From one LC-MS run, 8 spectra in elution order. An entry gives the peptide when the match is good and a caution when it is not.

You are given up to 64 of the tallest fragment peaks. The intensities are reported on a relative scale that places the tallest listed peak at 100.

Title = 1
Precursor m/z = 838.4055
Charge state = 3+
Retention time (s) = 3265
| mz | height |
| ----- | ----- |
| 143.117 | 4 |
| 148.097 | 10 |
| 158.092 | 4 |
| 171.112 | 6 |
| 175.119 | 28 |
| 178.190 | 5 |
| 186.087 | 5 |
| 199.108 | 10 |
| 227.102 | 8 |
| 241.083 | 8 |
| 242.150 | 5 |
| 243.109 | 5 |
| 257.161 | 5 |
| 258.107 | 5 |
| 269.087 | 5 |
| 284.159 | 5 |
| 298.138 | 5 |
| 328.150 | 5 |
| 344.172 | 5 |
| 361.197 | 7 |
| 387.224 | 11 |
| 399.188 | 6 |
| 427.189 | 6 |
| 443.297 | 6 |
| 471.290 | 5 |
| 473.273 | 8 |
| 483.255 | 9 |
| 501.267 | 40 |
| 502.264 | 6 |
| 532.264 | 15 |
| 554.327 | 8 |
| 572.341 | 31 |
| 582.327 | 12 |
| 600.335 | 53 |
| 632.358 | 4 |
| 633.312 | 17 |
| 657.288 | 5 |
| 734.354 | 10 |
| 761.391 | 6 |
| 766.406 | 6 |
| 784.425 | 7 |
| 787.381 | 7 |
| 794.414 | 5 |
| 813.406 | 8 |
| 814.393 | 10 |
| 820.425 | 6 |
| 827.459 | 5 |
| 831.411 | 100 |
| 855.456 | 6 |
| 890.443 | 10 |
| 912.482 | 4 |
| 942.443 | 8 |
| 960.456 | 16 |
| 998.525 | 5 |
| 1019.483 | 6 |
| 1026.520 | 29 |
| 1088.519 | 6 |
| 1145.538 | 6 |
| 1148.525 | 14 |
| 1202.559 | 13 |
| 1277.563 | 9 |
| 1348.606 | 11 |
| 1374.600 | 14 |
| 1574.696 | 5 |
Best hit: ETK[Dimethyl]NVPSAGGGIGDGGQEPTTGNWR - strong, 85%
Explained peaks:
ion	m/z
y1	175.119
y2	361.197
y4	532.264
y5	633.312
y6	734.354
y7	831.411
y8	960.456
y9	1088.519
y10	1145.538
y11	1202.559
y13	1374.600
b3	387.224
b4	501.267
b5	600.335
b7	784.425
b8	855.456
b9	912.482
b11	1026.520
b19^2	890.443
y1-NH3	158.092
y2-NH3	344.172
y7-H2O	813.406
y7-NH3	814.393
y8-H2O	942.443
b4-H2O	483.255
b5-H2O	582.327
b7-H2O	766.406
a4	473.273
a5	572.341
a8	827.459
a11	998.525
internal GI-CO	143.117
internal GI	171.112
internal GQ	186.087
internal PT	199.108
internal EP	227.102
internal GGQ	243.109
internal QE	258.107
internal VPS	284.159
internal EPT	328.150
internal TK[Dimethyl]NV	471.290

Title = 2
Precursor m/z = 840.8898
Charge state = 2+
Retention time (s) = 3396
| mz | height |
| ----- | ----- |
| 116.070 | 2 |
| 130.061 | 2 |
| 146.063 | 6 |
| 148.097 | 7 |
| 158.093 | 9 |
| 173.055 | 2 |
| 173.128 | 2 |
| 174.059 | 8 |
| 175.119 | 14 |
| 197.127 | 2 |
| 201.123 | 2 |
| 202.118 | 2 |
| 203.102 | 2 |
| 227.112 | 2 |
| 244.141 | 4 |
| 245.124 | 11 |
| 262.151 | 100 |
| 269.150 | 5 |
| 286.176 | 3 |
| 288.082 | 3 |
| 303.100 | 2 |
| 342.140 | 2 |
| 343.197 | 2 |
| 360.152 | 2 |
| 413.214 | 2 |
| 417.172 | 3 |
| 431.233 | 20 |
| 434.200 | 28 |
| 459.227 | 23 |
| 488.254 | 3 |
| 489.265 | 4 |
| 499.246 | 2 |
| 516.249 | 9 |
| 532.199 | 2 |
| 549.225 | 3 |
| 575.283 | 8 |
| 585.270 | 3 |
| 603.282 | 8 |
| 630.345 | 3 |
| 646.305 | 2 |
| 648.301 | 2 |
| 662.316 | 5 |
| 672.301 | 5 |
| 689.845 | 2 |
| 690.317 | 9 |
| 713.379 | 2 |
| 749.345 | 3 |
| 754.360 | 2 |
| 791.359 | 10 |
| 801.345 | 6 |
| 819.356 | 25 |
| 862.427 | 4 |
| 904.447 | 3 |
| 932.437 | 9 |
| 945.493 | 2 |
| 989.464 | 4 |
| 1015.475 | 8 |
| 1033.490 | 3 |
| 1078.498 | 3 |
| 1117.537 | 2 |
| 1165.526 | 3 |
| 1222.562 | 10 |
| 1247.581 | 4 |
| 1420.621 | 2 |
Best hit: not identified

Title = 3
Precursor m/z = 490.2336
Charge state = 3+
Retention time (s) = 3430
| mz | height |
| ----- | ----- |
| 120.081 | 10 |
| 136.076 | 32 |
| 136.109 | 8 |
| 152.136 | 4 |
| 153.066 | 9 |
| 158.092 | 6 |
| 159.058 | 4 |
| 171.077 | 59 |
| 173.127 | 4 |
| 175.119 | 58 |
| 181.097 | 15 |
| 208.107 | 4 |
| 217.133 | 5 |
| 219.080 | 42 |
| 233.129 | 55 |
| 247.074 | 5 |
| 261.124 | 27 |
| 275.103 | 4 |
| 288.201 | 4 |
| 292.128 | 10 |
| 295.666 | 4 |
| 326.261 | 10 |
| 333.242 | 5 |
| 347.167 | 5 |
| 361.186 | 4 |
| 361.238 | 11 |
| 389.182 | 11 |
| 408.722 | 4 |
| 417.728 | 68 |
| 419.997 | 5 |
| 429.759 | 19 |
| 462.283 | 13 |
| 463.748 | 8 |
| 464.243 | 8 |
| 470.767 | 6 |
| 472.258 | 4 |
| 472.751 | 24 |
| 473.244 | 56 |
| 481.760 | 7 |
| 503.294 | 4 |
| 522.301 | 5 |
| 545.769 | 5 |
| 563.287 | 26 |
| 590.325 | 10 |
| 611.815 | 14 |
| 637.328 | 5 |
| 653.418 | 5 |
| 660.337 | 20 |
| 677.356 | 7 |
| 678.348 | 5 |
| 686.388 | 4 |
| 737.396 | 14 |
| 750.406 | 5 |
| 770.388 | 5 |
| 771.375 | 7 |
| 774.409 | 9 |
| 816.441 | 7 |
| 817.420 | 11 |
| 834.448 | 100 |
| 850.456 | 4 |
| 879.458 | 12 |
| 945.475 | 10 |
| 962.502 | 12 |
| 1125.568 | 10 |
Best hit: no peptide assigned

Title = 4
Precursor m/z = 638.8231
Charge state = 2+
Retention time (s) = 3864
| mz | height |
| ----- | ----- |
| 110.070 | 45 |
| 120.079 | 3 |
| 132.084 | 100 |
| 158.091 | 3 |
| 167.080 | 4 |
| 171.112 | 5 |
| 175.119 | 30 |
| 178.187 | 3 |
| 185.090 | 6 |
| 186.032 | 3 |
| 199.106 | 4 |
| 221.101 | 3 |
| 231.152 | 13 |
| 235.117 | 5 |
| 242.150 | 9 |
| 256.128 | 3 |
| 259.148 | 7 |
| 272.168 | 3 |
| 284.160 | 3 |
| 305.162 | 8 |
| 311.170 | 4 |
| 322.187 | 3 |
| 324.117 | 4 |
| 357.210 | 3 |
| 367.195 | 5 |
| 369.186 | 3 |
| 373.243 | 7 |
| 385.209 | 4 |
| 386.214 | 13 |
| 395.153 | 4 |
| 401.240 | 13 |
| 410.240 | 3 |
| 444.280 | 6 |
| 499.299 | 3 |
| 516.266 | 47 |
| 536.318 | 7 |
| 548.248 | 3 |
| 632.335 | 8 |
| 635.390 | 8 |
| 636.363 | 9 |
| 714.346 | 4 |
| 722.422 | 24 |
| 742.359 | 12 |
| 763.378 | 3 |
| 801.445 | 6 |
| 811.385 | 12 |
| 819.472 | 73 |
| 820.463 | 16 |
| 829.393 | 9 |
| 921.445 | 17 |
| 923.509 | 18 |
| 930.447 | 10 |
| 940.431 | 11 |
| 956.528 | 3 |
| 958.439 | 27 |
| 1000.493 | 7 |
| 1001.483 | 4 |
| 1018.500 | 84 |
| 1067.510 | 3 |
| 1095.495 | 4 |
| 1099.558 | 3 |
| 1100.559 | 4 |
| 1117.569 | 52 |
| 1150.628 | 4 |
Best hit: [Dimethyl]-MVPTGMGASLER - strong, 90%
Explained peaks:
ion	m/z
y1	175.119
y6	632.335
y7	763.378
y9	921.445
y10	1018.500
y11	1117.569
b2	259.148
y1-NH3	158.091
y10-H2O	1000.493
y11-H2O	1099.558
a1	132.084
a2	231.152
internal PT-CO	171.112
internal PT	199.106
internal PTG	256.128

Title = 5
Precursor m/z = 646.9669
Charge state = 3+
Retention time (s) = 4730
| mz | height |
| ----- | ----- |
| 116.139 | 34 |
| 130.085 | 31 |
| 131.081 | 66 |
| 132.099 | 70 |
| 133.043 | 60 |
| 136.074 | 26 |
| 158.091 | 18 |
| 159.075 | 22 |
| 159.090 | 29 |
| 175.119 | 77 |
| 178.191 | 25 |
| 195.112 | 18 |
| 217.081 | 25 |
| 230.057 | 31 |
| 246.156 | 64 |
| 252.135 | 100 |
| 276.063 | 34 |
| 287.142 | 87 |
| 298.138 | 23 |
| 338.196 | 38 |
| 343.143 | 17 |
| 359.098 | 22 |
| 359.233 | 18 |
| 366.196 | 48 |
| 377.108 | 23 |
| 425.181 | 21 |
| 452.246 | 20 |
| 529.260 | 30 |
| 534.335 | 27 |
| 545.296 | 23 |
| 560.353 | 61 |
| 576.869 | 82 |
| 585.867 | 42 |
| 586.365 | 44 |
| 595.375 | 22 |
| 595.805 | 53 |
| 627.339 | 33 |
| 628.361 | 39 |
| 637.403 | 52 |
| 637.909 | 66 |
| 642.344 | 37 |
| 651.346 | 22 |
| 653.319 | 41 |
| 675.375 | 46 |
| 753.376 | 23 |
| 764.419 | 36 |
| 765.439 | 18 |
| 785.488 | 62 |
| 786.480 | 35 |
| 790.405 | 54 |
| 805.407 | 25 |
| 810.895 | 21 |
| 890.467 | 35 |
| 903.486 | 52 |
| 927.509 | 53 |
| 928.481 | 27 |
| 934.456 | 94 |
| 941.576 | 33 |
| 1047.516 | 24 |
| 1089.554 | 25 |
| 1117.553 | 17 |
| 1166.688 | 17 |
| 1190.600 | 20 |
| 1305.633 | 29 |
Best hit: SAC[Carbamidomethyl]DTVDTWLDDTAK[Dimethyl]GR - strong, 85%
Explained peaks:
ion	m/z
y1	175.119
y5	560.353
y6	675.375
y6^2	338.196
y7	790.405
y8	903.486
y8^2	452.246
y9	1089.554
y9^2	545.296
y10	1190.600
y10^2	595.805
y11	1305.633
y11^2	653.319
y13^2	753.376
y14^2	810.895
b2	159.075
y1-NH3	158.091
a2	131.081
internal C[Carbamidomethyl]DT-H2O	359.098
internal C[Carbamidomethyl]DT	377.108
immonium C(cam)	133.043
immonium W	159.090

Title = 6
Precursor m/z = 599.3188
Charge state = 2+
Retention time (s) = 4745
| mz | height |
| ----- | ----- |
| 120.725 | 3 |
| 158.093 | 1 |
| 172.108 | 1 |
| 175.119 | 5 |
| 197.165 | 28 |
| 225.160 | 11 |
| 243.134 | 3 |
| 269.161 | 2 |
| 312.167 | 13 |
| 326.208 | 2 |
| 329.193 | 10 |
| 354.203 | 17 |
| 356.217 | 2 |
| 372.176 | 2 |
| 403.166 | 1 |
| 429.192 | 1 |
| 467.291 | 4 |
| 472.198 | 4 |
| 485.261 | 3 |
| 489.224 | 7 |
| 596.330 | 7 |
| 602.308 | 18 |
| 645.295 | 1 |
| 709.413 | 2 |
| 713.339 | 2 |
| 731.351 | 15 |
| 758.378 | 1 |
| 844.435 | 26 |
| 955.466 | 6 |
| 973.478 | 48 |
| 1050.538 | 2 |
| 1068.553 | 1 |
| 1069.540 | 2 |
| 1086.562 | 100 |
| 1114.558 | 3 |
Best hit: no peptide assigned

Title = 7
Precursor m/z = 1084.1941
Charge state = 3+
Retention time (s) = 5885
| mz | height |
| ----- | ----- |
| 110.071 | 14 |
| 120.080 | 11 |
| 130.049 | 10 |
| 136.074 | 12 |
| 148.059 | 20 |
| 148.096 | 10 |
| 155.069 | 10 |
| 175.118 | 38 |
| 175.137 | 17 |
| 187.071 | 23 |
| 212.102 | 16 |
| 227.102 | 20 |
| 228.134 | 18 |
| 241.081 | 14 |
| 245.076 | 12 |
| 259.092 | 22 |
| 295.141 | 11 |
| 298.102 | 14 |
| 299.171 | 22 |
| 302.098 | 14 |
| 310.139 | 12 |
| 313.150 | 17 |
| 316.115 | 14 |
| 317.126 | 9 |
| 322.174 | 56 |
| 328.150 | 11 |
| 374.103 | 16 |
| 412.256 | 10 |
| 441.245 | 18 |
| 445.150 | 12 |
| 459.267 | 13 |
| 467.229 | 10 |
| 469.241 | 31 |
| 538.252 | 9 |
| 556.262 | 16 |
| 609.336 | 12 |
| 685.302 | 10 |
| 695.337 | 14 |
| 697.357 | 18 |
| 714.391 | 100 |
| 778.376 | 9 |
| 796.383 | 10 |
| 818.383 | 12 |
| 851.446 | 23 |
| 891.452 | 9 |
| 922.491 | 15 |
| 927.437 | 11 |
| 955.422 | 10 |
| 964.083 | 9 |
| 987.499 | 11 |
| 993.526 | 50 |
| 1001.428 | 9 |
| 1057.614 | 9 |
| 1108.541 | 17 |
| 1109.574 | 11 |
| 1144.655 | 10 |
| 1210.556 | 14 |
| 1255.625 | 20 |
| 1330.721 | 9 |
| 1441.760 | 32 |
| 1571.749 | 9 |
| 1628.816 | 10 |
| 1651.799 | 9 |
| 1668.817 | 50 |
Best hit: [Dimethyl:2H(4)]-AAM[Oxidation]FPETLDEGMQIPSTQFDAAHPTNVQR - strong, 90%
Explained peaks:
ion	m/z
y1	175.118
y6	714.391
y7	851.446
y8	922.491
y9	993.526
y10	1108.541
y11	1255.625
y14	1571.749
y15	1668.817
y16^2	891.452
b2	175.137
b3	322.174
b4	469.241
b6	695.337
b7	796.383
b11	1210.556
y6-NH3	697.357
y15-NH3	1651.799
b7-H2O	778.376
a4	441.245
internal EG	187.071
internal PE	227.102
internal VQ	228.134
internal DE	245.076
internal PTN-H2O	295.141
internal DEG	302.098
internal PET-H2O	310.139
internal PTN	313.150
internal GMQ	317.126
internal PET	328.150
internal PETLD	556.262
internal PETLDE	685.302
immonium H	110.071
immonium F	120.080

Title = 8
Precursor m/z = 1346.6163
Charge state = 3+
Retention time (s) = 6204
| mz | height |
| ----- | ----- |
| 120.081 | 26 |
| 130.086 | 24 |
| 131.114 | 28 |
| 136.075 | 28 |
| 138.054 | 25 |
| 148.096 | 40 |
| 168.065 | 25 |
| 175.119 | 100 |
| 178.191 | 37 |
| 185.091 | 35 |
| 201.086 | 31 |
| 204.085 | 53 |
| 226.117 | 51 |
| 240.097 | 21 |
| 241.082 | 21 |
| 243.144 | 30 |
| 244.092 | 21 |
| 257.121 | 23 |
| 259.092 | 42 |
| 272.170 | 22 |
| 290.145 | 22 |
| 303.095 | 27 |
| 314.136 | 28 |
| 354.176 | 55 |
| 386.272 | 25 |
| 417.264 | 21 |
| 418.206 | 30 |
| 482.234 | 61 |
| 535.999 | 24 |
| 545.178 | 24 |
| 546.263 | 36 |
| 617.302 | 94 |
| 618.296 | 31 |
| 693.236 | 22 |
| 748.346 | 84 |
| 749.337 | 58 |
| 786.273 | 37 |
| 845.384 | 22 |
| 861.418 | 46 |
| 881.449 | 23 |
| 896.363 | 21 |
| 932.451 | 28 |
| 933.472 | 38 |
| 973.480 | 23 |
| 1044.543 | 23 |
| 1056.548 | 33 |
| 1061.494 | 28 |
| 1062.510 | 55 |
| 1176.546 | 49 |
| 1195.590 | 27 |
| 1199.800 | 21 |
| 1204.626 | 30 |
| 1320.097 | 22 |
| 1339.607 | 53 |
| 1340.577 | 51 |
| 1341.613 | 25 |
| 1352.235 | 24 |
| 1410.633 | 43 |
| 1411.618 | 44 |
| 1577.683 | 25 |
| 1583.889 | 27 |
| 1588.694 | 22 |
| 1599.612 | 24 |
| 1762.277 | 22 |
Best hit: MAAEEPQQQKQEPLGSDSEGVNC[Carbamidomethyl]LAYDEAIMAQQDR as its M+1 isotope - strong, 85%
Explained peaks:
ion	m/z
y1	175.119
y2	290.145
y3	418.206
y4	546.263
y5	617.302
y6	748.346
y7	861.418
y8	932.451
y9	1061.494
y10	1176.546
y11	1339.607
y12	1410.633
y24^2	1320.097
b29^2	1588.694
p-NH3^3	1340.577
internal PQQ	354.176
internal PQQQ	482.234
immonium Y	136.075

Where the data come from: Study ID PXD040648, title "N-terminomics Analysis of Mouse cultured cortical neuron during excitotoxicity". Species sampled: Mus musculus. Conditions of this sample: strain: C57BL/6; material: primary cortical neurons (embryonic, 7 days in vitro); medium: neurobasal medium with B27; extract: N-terminal peptide enrichment (TAILS); fraction: fraction 1. Proteolytic enzyme: trypsin. The mass spectrometer used was LTQ Orbitrap, with HCD as the fragmentation method.